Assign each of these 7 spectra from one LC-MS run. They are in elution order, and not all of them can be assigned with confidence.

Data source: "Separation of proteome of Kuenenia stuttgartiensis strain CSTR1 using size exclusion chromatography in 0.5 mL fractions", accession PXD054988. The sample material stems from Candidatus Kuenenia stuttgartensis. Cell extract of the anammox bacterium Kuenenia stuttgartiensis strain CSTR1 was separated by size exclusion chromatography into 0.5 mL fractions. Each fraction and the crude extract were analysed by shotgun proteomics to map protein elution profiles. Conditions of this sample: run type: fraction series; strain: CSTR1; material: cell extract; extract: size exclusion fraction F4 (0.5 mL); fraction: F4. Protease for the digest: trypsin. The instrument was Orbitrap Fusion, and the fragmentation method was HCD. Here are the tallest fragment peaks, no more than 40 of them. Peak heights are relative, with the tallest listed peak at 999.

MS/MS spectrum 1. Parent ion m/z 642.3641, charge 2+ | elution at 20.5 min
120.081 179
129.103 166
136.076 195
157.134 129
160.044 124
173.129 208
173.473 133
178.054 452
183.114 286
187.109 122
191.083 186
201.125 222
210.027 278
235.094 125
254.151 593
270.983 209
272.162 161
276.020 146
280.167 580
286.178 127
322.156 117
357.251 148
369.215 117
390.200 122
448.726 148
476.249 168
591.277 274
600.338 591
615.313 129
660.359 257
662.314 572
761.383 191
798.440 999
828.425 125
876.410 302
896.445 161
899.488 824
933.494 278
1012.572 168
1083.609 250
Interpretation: VTAITPTPLGEGK (0.99)
Interpreted peaks:
120.081 179 ?
129.103 166 y1-H2O
136.076 195 ?
157.134 129 ?
160.044 124 ?
173.129 208 a2
173.473 133 ?
178.054 452 ?
183.114 286 b2-H2O
187.109 122 y2-NH3
191.083 186 ?
201.125 222 b2
210.027 278 ?
235.094 125 ?
254.151 593 b3-H2O
270.983 209 ?
272.162 161 b3
276.020 146 ?
280.167 580 ?
286.178 127 TAI internal
322.156 117 ?
357.251 148 ?
369.215 117 TPLG internal
390.200 122 y4
448.726 148 ?
476.249 168 ?
591.277 274 ?
600.338 591 y6
615.313 129 ?
660.359 257 ?
662.314 572 ?
761.383 191 ?
798.440 999 y8
828.425 125 ?
876.410 302 ?
896.445 161 ?
899.488 824 y9
933.494 278 ?
1012.572 168 y10
1083.609 250 y11

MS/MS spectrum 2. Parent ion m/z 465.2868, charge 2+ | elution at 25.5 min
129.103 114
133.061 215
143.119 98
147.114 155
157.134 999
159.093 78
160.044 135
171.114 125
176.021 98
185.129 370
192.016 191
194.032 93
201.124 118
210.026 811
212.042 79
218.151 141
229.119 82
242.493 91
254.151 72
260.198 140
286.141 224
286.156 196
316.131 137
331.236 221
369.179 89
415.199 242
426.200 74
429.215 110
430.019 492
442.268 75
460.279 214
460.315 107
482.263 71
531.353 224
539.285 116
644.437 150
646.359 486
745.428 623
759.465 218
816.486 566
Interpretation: LGDIASIIK (0.99)
Interpreted peaks:
129.103 114 y1-H2O
133.061 215 ?
143.119 98 a2
147.114 155 y1
157.134 999 ?
159.093 78 ?
160.044 135 ?
171.114 125 b2
176.021 98 ?
185.129 370 ?
192.016 191 ?
194.032 93 ?
201.124 118 ?
210.026 811 ?
212.042 79 ?
218.151 141 ?
229.119 82 ?
242.493 91 ?
254.151 72 ?
260.198 140 y2
286.141 224 b3
286.156 196 ?
316.131 137 ?
331.236 221 ?
369.179 89 ?
415.199 242 ?
426.200 74 ?
429.215 110 ?
430.019 492 ?
442.268 75 ?
460.279 214 ?
460.315 107 y4
482.263 71 ?
531.353 224 y5
539.285 116 b6-H2O
644.437 150 y6
646.359 486 ?
745.428 623 ?
759.465 218 y7
816.486 566 y8

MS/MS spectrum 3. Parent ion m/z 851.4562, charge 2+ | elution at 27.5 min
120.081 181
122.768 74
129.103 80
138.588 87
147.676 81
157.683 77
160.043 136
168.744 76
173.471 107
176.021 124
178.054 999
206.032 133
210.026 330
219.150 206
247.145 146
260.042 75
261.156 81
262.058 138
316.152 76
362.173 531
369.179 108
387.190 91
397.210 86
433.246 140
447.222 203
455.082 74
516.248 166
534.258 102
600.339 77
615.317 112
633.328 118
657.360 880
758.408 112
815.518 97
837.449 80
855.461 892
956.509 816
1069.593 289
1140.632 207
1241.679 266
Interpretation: FVDVTAITPTPLGE[Carbamidomethyl]GK (0.45); alternatively FVDVTAITPTPLGEGK[Carbamidomethyl] (0.05)
Localization is not certain.
Interpreted peaks for the first candidate:
120.081 181 F immonium
122.768 74 ?
129.103 80 y1-H2O
138.588 87 ?
147.676 81 ?
157.683 77 ?
160.043 136 ?
168.744 76 ?
173.471 107 ?
176.021 124 ?
178.054 999 ?
206.032 133 ?
210.026 330 ?
219.150 206 a2
247.145 146 b2
260.042 75 ?
261.156 81 ?
262.058 138 ?
316.152 76 DVT internal
362.173 531 b3
369.179 108 ?
387.190 91 DVTA internal
397.210 86 TPTP internal
433.246 140 ?
447.222 203 y4
455.082 74 ?
516.248 166 ?
534.258 102 ?
600.339 77 ?
615.317 112 b6-H2O
633.328 118 b6
657.360 880 y6
758.408 112 y7
815.518 97 ?
837.449 80 y8-H2O
855.461 892 y8
956.509 816 y9
1069.593 289 y10
1140.632 207 y11
1241.679 266 y12

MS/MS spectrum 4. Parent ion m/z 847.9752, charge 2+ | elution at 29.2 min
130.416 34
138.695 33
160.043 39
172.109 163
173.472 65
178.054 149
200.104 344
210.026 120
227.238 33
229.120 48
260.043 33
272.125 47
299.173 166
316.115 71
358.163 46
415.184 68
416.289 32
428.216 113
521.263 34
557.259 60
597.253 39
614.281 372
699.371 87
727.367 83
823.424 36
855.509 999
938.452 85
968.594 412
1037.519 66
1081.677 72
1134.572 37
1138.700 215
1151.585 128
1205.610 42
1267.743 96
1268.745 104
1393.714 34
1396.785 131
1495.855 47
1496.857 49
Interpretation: [Carbamidomethyl]-AAVEEGILPGGGVSLLR (0.40)
Interpreted peaks:
130.416 34 ?
138.695 33 ?
160.043 39 ?
172.109 163 a2
173.472 65 ?
178.054 149 ?
200.104 344 b2
210.026 120 ?
227.238 33 ?
229.120 48 VE internal
260.043 33 ?
272.125 47 ?
299.173 166 b3
316.115 71 EEG internal
358.163 46 VEE internal
415.184 68 VEEG internal
416.289 32 ?
428.216 113 b4
521.263 34 ?
557.259 60 b5
597.253 39 ?
614.281 372 b6
699.371 87 a7
727.367 83 b7
823.424 36 ?
855.509 999 y9
938.452 85 ?
968.594 412 y10
1037.519 66 ?
1081.677 72 y11
1134.572 37 ?
1138.700 215 y12
1151.585 128 ?
1205.610 42 ?
1267.743 96 y13
1268.745 104 y13 13C
1393.714 34 ?
1396.785 131 y14
1495.855 47 y15
1496.857 49 y15 13C

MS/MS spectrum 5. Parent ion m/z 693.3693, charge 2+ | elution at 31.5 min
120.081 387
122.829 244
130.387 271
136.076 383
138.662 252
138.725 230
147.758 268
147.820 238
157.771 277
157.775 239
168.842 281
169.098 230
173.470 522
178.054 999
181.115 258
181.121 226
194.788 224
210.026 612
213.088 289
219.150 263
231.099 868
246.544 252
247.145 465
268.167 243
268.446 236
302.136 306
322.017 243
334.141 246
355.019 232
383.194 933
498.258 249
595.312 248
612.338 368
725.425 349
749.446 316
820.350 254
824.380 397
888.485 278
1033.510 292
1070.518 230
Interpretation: QIAELGIYPAVDP (0.85)
Interpreted peaks:
120.081 387 ?
122.829 244 ?
130.387 271 ?
136.076 383 Y immonium
138.662 252 ?
138.725 230 ?
147.758 268 ?
147.820 238 ?
157.771 277 ?
157.775 239 ?
168.842 281 ?
169.098 230 ?
173.470 522 ?
178.054 999 ?
181.115 258 ?
181.121 226 ?
194.788 224 ?
210.026 612 ?
213.088 289 y2-H2O
219.150 263 ?
231.099 868 y2
246.544 252 ?
247.145 465 ?
268.167 243 PAV internal
268.446 236 ?
302.136 306 ?
322.017 243 ?
334.141 246 ?
355.019 232 ?
383.194 933 y4-H2O
498.258 249 y5
595.312 248 b6-NH3
612.338 368 b6
725.425 349 b7
749.446 316 ?
820.350 254 ?
824.380 397 ?
888.485 278 b8
1033.510 292 ?
1070.518 230 ?

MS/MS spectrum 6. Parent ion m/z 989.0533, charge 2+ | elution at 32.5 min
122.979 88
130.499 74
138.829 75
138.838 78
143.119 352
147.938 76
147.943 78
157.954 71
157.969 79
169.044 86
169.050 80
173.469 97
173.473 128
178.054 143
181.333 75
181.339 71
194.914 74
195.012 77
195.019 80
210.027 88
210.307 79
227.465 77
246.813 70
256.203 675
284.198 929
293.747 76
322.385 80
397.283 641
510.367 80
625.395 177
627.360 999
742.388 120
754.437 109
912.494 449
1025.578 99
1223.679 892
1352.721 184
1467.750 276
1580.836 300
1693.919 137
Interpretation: [Carbamidomethyl]-ILILDEPTIGLDPNQIR (0.70)
Interpreted peaks:
122.979 88 ?
130.499 74 ?
138.829 75 ?
138.838 78 ?
143.119 352 a1
147.938 76 ?
147.943 78 ?
157.954 71 ?
157.969 79 ?
169.044 86 ?
169.050 80 ?
173.469 97 ?
173.473 128 ?
178.054 143 ?
181.333 75 ?
181.339 71 ?
194.914 74 ?
195.012 77 ?
195.019 80 ?
210.027 88 ?
210.307 79 ?
227.465 77 ?
246.813 70 ?
256.203 675 a2
284.198 929 b2
293.747 76 ?
322.385 80 ?
397.283 641 b3
510.367 80 b4
625.395 177 b5
627.360 999 y5
742.388 120 y6
754.437 109 b6
912.494 449 y8
1025.578 99 y9
1223.679 892 y11
1352.721 184 y12
1467.750 276 y13
1580.836 300 y14
1693.919 137 y15

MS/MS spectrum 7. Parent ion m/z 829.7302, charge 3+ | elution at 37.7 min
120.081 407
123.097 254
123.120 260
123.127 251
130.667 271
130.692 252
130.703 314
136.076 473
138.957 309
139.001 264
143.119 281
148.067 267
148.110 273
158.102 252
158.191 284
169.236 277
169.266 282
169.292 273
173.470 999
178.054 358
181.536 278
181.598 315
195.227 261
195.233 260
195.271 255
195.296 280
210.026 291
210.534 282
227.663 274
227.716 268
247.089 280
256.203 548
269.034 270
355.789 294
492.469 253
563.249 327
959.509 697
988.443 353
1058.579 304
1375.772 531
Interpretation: [Carbamidomethyl]-YDNLPEQAFYMVGGIEEVVEK (0.35)
Interpreted peaks:
120.081 407 F immonium
123.097 254 ?
123.120 260 ?
123.127 251 ?
130.667 271 ?
130.692 252 ?
130.703 314 ?
136.076 473 Y immonium
138.957 309 ?
139.001 264 ?
143.119 281 ?
148.067 267 ?
148.110 273 ?
158.102 252 ?
158.191 284 ?
169.236 277 ?
169.266 282 ?
169.292 273 ?
173.470 999 ?
178.054 358 ?
181.536 278 ?
181.598 315 ?
195.227 261 ?
195.233 260 ?
195.271 255 ?
195.296 280 ?
210.026 291 ?
210.534 282 ?
227.663 274 ?
227.716 268 ?
247.089 280 ?
256.203 548 ?
269.034 270 ?
355.789 294 ?
492.469 253 ?
563.249 327 b4
959.509 697 y9
988.443 353 b8
1058.579 304 y10
1375.772 531 ?